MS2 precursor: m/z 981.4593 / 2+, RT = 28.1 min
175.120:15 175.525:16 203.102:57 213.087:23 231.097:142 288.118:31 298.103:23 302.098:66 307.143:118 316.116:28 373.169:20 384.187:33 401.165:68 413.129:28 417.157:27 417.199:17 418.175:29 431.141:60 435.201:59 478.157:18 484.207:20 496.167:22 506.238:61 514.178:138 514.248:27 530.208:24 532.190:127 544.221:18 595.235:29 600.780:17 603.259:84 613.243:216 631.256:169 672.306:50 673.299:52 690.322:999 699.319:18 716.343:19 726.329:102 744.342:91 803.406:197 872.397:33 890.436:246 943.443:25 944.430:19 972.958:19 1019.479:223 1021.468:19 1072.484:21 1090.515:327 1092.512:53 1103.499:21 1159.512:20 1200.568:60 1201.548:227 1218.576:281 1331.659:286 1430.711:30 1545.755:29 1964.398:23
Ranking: unassigned
Neutral mass: 1960.904 Da

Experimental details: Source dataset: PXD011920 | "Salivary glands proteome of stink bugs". Sample details: material: salivary glands (mature females); extract: soluble protein, trypsin digest. The enzyme used for digestion was trypsin. Data were collected on Q Exactive Plus.